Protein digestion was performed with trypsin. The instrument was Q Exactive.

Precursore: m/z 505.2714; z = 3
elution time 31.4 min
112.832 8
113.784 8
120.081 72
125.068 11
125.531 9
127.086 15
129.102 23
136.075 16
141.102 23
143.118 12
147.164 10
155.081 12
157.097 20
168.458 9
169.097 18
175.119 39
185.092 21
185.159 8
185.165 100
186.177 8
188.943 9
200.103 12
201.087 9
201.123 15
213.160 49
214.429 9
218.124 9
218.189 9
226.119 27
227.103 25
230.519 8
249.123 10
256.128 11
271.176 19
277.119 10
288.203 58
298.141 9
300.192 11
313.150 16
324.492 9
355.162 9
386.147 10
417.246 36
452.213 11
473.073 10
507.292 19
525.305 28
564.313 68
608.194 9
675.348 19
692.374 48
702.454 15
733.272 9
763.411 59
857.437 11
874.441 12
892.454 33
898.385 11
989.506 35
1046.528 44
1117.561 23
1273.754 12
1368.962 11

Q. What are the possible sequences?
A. VLSPAGPEAQFELR - 0.99

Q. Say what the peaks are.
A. 120.081 imm F; 127.086 int. GP-CO; 141.102 int. PA-CO; 155.081 int. GP; 157.097 int. SP-CO; 169.097 int. PA; 175.119 y1; 185.092 int. SP; 185.165 a2; 200.103 int. AQ; 201.087 int. EA; 201.123 int. LS; 213.160 b2; 226.119 int. PAG; 227.103 int. PE; 249.123 int. FE-CO; 256.128 int. SPA; 271.176 y2-NH3; 277.119 int. FE; 288.203 y2; 298.141 int. PEA; 300.192 b3; 313.150 int. SPAG; 355.162 int. AGPE; 417.246 y3; 452.213 int. PAGPE; 507.292 b6-H2O; 525.305 b6; 564.313 y4; 675.348 y5-NH3; 692.374 y5; 763.411 y6; 874.441 y7-H2O; 892.454 y7; 989.506 y8; 1046.528 y9; 1117.561 y10

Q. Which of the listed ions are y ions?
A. y1, y2, y3, y4, y5, y6, y7, y8, y9 and y10.

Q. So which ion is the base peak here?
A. m/z 185.165, ion a2, the first 2 residues (VL), charge 1+, minus CO.

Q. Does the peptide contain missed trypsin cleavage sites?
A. It has none.